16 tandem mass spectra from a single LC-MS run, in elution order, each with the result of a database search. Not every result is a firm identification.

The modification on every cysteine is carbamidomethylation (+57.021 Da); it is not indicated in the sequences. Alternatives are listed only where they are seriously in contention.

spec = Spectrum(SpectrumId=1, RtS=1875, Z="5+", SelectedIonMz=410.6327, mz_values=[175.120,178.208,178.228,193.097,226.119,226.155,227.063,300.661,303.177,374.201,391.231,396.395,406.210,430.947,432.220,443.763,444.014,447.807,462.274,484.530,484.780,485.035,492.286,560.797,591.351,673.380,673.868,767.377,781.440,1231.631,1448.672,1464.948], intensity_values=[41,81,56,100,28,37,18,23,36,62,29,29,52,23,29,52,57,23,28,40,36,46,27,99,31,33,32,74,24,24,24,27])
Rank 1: GYKIK(gg)PKPQKPTHEQR [0.55] or GYK(gg)IKPKPQKPTHEQR [0.15] or GYKIKPK(gg)PQKPTHEQR [0.15]
The site of the modification is ambiguous.
Source protein: Insulin receptor substrate 4 (IRS4, O14654); Observed mass: 2048.127 Da
Fragment ions under the best match: y1+ = 175.120; a2+ = 193.097; y2+ = 303.177; y9+++ = 374.201; y3+ = 432.220; b4+ = 462.274; y9++ = 560.797; y11++ = 673.380; y6+ = 767.377

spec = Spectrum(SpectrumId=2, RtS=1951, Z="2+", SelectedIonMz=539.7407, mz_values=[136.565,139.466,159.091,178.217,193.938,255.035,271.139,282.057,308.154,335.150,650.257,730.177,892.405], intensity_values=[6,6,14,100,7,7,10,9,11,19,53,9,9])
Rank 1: WK(gg)AEDCR [0.99]
Elemental formula: C44H67N15O15S; Backbone bonds with an ion: 3 of 6; Source protein: EKC/KEOPS complex subunit LAGE3 (LAGE3, Q14657); Observed mass: 1077.467 Da
Fragment ions: immonium W = 159.091; y2+ = 335.150; y5+ = 650.257; y6+ = 892.405

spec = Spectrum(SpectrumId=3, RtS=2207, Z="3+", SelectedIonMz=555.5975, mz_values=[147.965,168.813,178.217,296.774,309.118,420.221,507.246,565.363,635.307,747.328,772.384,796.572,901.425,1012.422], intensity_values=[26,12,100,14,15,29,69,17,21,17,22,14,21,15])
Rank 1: TK(gg)EGLEEEQSTSGR [0.90]
Elemental formula: C65H109N21O30; Backbone bonds with an ion: 5 of 13; Source protein: ATP-binding cassette sub-family C member 10 (ABCC10, Q5T3U5); Observed mass: 1663.771 Da
Fragment ions: y4+ = 420.221; y5+ = 507.246; y6+ = 635.307; y7-NH3+ = 747.328; b6+ = 772.384; b7+ = 901.425

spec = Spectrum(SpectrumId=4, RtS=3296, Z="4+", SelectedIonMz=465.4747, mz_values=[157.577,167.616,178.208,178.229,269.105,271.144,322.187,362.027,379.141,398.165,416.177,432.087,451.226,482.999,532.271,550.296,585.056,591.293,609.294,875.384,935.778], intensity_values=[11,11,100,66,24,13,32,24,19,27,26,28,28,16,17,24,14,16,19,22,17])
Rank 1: HMFVK(gg)QVDMDHVMK [0.60]
Observed mass: 1857.870 Da
Fragment ions: b2+ = 269.105; b3-H2O+ = 398.165; b3+ = 416.177; y7+ = 875.384

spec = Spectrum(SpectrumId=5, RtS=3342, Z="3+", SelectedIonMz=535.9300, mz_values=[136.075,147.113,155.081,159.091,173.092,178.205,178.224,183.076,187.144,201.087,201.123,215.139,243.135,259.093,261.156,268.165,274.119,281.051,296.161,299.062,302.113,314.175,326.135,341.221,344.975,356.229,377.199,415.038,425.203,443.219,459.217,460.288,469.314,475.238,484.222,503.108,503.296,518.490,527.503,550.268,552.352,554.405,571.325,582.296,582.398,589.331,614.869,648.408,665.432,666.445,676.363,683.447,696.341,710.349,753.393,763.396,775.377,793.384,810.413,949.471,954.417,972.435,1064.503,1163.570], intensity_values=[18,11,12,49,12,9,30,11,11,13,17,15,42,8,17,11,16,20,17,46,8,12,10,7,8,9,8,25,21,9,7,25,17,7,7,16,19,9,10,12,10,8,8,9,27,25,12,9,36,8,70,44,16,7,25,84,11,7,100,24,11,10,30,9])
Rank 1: EALEVDWSSEK(gg)AK [0.70] or EALEVDWSSEKAK(gg) [0.30]
The site of the modification is ambiguous.
Source protein: SUMO-activating enzyme subunit 1 (SAE1, Q9UBE0); Observed mass: 1604.768 Da
Fragment ions under the best match: y1+ = 147.113; immonium W = 159.091; a2+ = 173.092; b2-H2O+ = 183.076; b2+ = 201.087; y2-NH3+ = 201.123; b3-H2O+ = 296.161; b3+ = 314.175; b4-H2O+ = 425.203; b4+ = 443.219; int. SEK(gg) = 459.217; y3+ = 460.288; y7++ = 475.238; y4-H2O+ = 571.325; y9++ = 582.296; y4+ = 589.331; y5+ = 676.363; y6+ = 763.396; y7+ = 949.471; y8+ = 1064.503; y9+ = 1163.570

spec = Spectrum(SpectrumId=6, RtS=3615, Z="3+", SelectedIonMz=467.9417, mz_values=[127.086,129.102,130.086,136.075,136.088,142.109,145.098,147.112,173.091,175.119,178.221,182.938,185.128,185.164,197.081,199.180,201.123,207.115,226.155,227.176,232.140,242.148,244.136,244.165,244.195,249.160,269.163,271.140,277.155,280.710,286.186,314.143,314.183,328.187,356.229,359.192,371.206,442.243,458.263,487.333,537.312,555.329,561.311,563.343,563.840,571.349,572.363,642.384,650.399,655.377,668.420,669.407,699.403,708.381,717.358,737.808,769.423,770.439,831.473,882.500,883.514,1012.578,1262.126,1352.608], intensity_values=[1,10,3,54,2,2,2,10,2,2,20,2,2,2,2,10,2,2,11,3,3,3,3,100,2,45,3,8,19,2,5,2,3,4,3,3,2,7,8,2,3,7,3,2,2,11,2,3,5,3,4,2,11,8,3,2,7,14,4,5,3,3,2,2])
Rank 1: YLIK(gg)AGALVDPK [0.99]
Elemental formula: C65H108N16O18; Backbone bonds with an ion: 10 of 11; Source protein: Histone-lysine N-methyltransferase EHMT1 (EHMT1, Q9H9B1); Observed mass: 1400.803 Da
Fragment ions: y1-H2O+ = 129.102; y1-NH3+ = 130.086; immonium Y = 136.075; y1+ = 147.112; int. AL = 185.128; int. LI-CO = 199.180; y2-H2O+ = 226.155; int. LI = 227.176; int. GAL = 242.148; y2+ = 244.165; a2+ = 249.160; b2+ = 277.155; int. K(gg)A-CO = 286.186; int. K(gg)A = 314.183; int. LVD = 328.187; int. IK(gg) = 356.229; y3+ = 359.192; int. K(gg)AG = 371.206; int. K(gg)AGA = 442.243; y4+ = 458.263; y5+ = 571.349; y6+ = 642.384; y7+ = 699.403; y8+ = 770.439; b7+ = 831.473; y9+ = 1012.578

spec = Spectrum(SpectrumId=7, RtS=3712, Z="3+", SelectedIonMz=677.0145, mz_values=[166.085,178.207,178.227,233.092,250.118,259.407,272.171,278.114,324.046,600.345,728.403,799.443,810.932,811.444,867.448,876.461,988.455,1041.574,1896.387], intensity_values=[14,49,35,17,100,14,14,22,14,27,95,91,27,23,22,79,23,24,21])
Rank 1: NYMSEHLLK(gg)AGANITPR [0.90]
Elemental formula: C87H141N27O27S; Backbone bonds with an ion: 7 of 16; Source protein: Serine/threonine-protein kinase PLK1 (PLK1, P53350); Observed mass: 2028.022 Da
Fragment ions: a2+ = 250.118; y2+ = 272.171; b2+ = 278.114; y5+ = 600.345; y7+ = 728.403; y8+ = 799.443; y14++ = 810.932; y15-H2O++ = 867.448; y15++ = 876.461; b8+ = 988.455; y9+ = 1041.574

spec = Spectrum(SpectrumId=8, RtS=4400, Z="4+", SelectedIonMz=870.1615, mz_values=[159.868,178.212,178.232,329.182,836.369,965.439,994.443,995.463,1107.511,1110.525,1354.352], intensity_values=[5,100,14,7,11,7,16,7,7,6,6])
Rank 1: ISGAIGPCVSLNSK(gg)GPCVSENEIGTGGTCQWK [0.60]
Observed mass: 3476.617 Da
Fragment ions: b4+ = 329.182; y7+ = 836.369; y9+ = 994.443; y10+ = 1107.511

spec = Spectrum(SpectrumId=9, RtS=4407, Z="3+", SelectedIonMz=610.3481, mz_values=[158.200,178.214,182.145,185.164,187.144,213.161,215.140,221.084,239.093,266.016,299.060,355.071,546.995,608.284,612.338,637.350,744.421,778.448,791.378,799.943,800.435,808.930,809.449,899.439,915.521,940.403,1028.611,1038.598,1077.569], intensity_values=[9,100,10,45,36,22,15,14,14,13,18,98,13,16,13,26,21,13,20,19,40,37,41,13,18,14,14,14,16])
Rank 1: VLETLASSLHTLK(gg)FR [0.90]
Elemental formula: C82H137N23O24; Backbone bonds with an ion: 6 of 14; Source protein: Leucine-rich repeat-containing protein 41 (LRRC41, Q15345); Observed mass: 1828.022 Da
Fragment ions: a2+ = 185.164; b2+ = 213.161; y10++ = 637.350; y12++ = 744.421; y5+ = 778.448; y13-H2O++ = 799.943; y13-NH3++ = 800.435; y13++ = 808.930; y6+ = 915.521; y7+ = 1028.611

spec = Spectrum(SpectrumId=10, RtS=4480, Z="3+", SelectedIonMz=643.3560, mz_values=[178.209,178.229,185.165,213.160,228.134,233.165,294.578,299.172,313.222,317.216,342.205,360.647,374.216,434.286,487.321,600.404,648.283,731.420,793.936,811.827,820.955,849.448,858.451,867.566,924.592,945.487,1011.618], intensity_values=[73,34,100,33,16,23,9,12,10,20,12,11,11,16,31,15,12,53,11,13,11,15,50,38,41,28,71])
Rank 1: LVEMDSK(gg)SGPGLIGLGIK [0.90]
Elemental formula: C84H146N22O27S; Backbone bonds with an ion: 8 of 17; Source protein: Superkiller complex protein 3 (SKIC3, Q6PGP7); Observed mass: 1927.046 Da
Fragment ions: a2+ = 185.165; b2+ = 213.160; int. GLG = 228.134; y3+ = 317.216; b3+ = 342.205; y9++ = 434.286; y5+ = 487.321; y6+ = 600.404; y15++ = 793.936; y16-H2O++ = 849.448; y16++ = 858.451; y9+ = 867.566; y10+ = 924.592; y11+ = 1011.618

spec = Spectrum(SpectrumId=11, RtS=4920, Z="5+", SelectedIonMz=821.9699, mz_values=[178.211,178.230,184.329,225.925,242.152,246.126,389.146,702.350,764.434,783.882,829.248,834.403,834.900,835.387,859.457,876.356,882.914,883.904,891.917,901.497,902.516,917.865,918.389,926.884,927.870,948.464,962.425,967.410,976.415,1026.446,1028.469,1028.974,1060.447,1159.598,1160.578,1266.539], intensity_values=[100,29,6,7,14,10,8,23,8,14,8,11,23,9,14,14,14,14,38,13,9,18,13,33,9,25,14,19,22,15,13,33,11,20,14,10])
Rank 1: SPQPPVEEEDEHFDDTVVCLDTYNCDLHFK(gg)ISR [0.90]
Elemental formula: C176H261N47O63S2; Backbone bonds with an ion: 11 of 32; Source protein: Heterogeneous nuclear ribonucleoprotein U (HNRNPU, Q00839); Observed mass: 4104.813 Da
Fragment ions: y10++ = 702.350; y5+ = 764.434; y11++ = 783.882; y12++ = 834.403; b15++ = 876.356; y13-H2O++ = 882.914; y13++ = 891.917; y6+ = 901.497; b16-H2O++ = 917.865; b16++ = 926.884; y14++ = 948.464; b17-H2O++ = 967.410; b17++ = 976.415; y15++ = 1028.469

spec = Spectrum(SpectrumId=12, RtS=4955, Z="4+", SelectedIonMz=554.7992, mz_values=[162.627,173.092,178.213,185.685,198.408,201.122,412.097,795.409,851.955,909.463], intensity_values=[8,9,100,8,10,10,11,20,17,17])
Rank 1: TALLDISCVK(gg)HIIYVDNK [0.50] or TALLDISCVKHIIYVDNK(gg) [0.10]
The site of the modification is ambiguous.
Observed mass: 2215.168 Da
Fragment ions under the best match: b2+ = 173.092; y12++ = 795.409; y13++ = 851.955; y14++ = 909.463

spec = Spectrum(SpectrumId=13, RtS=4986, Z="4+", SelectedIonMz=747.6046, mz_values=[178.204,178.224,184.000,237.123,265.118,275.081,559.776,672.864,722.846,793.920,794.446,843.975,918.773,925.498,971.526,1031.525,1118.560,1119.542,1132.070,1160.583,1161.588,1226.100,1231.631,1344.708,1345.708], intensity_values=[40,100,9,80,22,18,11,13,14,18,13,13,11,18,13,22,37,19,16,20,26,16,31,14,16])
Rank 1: TYGGCEGPDAMYVK(gg)LISSDGHEFIVK [0.90]
Elemental formula: C131H199N33O43S2; Backbone bonds with an ion: 8 of 25; Source protein: Elongin-C (ELOC, Q15369); Observed mass: 2986.389 Da
Fragment ions: a2+ = 237.123; b2+ = 265.118; int. GGC = 275.081; y10++ = 559.776; y12++ = 672.864; y13++ = 793.920; y9+ = 1031.525; y10+ = 1118.560; y19++ = 1132.070; y20++ = 1160.583; y11+ = 1231.631; y12+ = 1344.708; y12+ iso1 = 1345.708

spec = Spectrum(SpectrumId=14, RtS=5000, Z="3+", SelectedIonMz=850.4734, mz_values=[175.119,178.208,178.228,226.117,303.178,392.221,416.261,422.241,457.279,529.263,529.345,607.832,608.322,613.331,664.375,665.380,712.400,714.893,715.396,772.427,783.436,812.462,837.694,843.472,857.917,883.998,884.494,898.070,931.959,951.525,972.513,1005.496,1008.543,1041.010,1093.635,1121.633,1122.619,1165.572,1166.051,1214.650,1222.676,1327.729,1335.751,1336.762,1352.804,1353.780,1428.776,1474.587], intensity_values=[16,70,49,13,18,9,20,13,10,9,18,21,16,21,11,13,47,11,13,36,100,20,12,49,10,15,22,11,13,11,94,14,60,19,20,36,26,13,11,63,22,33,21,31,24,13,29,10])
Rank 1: REDLVVAPAGITLK(gg)EANEILQR [0.99]
Elemental formula: C110H189N33O36; Backbone bonds with an ion: 15 of 21; Source protein: Inosine-5'-monophosphate dehydrogenase 2 (IMPDH2, P12268); Observed mass: 2548.398 Da
Fragment ions: y1+ = 175.119; int. PAG = 226.117; y2+ = 303.178; b7++ = 392.221; y3+ = 416.261; y7++ = 422.241; int. TLK(gg) = 457.279; y4+ = 529.345; y9++ = 607.832; b5+ = 613.331; y10++ = 664.375; b6+ = 712.400; y11++ = 714.893; y11++ iso1 = 715.396; y6+ = 772.427; b7+ = 783.436; y7+ = 843.472; y15++ = 883.998; y15++ iso1 = 884.494; b9+ = 951.525; y8+ = 972.513; b10+ = 1008.543; a11+ = 1093.635; b11+ = 1121.633; y9+ = 1214.650; b12+ = 1222.676; y10+ = 1327.729; b13+ = 1335.751; b13+ iso1 = 1336.762; y11+ = 1428.776

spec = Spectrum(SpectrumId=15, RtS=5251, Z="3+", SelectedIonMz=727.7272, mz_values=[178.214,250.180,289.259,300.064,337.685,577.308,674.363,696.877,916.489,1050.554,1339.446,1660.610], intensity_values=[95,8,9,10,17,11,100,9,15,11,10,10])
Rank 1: YTIK(gg)VLFASQEIPASPFR [0.60]
Observed mass: 2180.160 Da
Fragment ions: y6++ = 337.685; y5+ = 577.308; y6+ = 674.363; y8+ = 916.489

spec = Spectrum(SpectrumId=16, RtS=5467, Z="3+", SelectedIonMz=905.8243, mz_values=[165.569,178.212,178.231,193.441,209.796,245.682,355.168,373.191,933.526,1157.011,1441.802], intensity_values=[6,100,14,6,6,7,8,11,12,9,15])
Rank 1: VLCPIIQTADYPINLAAIK(gg)MQTK [0.55]
Observed mass: 2714.451 Da
Fragment ions: b3+ = 373.191; y7+ = 933.526; y12+ = 1441.802

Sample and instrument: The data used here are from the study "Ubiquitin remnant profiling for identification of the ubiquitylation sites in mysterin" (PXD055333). The sample derives from Homo sapiens. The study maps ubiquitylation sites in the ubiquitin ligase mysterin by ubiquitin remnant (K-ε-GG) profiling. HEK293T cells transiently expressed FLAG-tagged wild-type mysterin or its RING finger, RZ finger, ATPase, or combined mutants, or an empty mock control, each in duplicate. Sample conditions: strain: HEK293T; material: cells; genotype: mysterin RING finger and ATPase mutant (H4014N/K2426A/K2775A) overexpression; extract: K-ε-GG ubiquitin remnant peptide enrichment. The digesting enzyme was trypsin. Spectra were recorded on Orbitrap Fusion Lumos using HCD fragmentation.